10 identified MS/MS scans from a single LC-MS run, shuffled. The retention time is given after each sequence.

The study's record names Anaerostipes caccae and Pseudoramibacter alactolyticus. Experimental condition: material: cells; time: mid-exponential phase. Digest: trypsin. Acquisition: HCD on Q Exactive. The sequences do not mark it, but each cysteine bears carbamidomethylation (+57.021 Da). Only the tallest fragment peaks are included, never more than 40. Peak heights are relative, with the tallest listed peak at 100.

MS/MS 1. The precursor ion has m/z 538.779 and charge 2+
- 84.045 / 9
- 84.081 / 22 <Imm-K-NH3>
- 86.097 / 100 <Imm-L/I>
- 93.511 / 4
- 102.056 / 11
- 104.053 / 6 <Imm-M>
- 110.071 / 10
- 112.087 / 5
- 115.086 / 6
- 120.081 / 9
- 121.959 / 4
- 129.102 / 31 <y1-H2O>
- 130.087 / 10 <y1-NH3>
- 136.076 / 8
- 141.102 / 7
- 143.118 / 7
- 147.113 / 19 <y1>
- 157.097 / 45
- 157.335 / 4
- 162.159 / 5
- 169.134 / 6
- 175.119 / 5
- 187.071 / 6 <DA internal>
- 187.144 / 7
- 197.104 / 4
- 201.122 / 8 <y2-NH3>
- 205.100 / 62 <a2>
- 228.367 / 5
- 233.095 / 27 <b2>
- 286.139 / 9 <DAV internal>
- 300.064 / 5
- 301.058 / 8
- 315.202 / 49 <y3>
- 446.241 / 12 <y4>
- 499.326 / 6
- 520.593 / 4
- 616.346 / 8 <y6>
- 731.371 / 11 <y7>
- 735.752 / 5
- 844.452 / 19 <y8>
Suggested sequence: TMLDAVMPAK - very strong
RT (min): 32.5

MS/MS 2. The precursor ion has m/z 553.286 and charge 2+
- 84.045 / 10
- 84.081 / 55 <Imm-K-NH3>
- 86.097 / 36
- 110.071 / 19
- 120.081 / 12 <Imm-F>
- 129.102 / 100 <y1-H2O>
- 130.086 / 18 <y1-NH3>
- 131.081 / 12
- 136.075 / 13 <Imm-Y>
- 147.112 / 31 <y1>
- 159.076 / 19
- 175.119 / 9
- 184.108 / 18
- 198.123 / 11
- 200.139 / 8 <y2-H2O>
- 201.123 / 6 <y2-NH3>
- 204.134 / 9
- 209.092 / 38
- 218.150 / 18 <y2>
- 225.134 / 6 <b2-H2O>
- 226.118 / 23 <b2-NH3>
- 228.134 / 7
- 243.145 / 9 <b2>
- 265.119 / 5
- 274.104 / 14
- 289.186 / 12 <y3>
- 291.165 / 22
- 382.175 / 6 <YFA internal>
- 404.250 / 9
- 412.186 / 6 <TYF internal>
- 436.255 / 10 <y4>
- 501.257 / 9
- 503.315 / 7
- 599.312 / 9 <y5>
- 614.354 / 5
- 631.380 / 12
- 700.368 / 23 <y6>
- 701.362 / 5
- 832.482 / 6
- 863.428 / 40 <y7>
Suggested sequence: NKYTYFAAK - very strong
RT (min): 18.6

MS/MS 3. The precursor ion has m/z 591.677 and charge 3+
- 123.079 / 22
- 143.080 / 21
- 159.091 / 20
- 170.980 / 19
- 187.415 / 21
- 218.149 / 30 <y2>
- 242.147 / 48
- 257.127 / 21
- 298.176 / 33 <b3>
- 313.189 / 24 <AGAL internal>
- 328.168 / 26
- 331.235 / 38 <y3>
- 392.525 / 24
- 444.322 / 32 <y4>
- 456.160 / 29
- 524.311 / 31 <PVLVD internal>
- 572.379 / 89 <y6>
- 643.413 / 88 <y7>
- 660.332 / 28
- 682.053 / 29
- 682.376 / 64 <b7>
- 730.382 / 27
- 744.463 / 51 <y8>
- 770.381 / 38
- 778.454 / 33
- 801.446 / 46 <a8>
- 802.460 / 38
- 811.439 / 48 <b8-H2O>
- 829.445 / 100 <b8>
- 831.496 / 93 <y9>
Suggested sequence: TPVLVDGFISTAGALIAK - very strong
RT (min): 67.6

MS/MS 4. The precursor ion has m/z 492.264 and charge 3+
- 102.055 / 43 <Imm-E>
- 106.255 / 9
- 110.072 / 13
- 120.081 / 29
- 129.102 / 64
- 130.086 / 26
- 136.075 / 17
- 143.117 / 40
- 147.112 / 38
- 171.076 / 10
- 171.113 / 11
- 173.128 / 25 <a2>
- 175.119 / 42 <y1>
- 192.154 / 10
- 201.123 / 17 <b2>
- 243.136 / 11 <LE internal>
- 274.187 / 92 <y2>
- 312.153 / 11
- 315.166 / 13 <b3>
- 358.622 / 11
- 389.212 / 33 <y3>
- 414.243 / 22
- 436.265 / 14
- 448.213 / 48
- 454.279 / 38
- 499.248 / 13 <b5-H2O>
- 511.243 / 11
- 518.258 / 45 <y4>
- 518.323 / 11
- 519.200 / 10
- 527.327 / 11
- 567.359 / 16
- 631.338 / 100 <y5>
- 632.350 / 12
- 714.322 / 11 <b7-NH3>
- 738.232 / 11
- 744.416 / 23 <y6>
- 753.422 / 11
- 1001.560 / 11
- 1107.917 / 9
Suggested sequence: LSNTTDVILEDVR - very strong
RT (min): 37.3

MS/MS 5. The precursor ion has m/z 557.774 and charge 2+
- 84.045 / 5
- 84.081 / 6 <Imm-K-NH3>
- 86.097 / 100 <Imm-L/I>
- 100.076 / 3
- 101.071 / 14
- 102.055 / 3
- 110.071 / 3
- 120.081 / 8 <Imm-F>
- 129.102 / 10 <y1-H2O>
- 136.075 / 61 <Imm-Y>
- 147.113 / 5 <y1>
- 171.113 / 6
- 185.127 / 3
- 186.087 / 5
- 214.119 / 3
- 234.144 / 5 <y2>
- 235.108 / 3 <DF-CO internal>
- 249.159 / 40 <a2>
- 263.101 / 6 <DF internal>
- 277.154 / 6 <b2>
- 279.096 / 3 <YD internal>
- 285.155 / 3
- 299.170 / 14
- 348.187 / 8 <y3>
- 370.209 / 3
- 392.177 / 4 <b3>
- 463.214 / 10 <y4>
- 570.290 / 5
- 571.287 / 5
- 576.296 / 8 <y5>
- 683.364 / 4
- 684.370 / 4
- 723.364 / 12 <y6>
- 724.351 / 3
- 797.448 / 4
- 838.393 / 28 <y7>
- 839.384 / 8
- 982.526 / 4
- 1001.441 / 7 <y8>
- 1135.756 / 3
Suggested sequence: LYDFLDNSK - very strong
RT (min): 35.4

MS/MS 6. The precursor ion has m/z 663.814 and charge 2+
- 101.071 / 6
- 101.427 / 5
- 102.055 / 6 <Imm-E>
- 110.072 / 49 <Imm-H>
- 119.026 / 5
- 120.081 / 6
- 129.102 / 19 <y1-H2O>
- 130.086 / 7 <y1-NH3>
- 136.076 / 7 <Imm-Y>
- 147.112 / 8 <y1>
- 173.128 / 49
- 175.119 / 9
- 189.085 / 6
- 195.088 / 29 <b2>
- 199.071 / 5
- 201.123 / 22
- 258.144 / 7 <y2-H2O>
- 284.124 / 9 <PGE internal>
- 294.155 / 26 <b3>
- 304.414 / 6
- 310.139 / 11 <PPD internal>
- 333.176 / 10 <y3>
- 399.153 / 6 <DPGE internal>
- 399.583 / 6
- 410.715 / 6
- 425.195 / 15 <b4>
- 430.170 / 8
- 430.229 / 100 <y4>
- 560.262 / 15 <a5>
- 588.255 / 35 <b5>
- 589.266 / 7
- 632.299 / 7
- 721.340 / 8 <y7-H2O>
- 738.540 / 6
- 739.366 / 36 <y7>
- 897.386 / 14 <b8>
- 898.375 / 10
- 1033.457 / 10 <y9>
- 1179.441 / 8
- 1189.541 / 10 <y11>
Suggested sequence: HGVMYPPDPGEK - very strong
RT (min): 18.6

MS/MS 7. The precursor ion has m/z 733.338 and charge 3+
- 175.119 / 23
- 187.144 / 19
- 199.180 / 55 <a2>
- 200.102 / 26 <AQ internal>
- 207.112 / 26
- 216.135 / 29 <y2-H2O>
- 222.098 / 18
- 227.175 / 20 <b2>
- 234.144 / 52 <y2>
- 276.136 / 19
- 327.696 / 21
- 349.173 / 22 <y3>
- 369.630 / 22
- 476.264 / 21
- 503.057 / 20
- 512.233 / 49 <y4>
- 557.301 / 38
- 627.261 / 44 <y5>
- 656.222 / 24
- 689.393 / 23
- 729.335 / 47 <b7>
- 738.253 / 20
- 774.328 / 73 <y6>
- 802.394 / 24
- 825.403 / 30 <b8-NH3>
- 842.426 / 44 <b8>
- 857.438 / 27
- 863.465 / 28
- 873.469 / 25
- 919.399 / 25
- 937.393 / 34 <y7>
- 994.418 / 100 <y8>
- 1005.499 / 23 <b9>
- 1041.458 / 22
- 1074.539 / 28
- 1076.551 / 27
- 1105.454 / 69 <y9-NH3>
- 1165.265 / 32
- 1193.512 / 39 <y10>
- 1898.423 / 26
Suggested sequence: IIGDNTDLYAQGYFDYDSK - very strong
RT (min): 43.5

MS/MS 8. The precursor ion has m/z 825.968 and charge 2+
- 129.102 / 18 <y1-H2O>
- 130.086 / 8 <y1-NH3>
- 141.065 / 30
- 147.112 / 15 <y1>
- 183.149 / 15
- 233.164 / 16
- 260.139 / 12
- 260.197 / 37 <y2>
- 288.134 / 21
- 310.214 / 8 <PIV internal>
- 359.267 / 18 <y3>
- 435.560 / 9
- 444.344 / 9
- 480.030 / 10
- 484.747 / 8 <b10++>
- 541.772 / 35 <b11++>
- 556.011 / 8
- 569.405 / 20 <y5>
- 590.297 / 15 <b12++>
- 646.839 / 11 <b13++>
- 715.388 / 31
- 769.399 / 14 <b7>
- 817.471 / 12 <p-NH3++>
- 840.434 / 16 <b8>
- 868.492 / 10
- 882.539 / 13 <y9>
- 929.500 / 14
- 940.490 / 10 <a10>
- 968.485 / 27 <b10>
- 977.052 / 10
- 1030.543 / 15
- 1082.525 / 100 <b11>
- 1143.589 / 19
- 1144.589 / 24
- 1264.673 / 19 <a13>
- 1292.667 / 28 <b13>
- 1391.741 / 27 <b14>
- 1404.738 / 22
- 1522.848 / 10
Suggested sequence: EGNRNVVAGANPIVLK - very strong
RT (min): 26.5

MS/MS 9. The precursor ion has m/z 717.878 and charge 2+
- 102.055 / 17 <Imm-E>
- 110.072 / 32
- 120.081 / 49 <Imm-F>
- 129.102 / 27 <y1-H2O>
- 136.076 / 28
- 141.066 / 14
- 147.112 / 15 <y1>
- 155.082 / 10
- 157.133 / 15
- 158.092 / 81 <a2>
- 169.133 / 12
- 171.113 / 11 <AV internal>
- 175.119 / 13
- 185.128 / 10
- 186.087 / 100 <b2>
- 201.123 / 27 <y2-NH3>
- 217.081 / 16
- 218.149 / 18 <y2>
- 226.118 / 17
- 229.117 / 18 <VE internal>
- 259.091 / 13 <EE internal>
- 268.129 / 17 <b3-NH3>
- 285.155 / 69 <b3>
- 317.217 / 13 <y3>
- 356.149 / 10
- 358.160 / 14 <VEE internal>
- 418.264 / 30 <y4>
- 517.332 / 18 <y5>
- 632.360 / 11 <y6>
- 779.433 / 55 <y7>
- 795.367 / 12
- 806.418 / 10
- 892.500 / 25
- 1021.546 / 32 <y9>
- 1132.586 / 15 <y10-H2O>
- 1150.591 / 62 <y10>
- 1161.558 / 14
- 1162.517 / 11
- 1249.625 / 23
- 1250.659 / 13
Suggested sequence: NAVEEIFDVTVAK - very strong
RT (min): 50.5

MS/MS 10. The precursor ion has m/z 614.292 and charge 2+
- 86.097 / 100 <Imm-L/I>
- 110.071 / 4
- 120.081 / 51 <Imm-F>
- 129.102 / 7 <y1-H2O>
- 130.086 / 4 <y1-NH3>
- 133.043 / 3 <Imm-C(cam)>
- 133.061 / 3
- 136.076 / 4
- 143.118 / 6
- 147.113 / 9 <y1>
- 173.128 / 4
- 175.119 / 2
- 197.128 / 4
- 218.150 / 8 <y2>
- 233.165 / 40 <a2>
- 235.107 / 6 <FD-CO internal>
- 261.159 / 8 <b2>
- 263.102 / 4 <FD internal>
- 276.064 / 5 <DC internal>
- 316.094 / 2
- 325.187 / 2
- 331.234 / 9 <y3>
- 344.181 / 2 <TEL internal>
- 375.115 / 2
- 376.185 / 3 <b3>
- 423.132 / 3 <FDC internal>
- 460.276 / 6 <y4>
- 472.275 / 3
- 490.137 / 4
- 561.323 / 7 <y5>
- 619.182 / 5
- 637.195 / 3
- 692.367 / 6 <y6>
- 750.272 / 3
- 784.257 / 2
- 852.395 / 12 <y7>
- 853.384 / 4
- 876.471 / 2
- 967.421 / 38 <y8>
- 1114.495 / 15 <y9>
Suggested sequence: IFDCMTELAK - very strong
RT (min): 36.0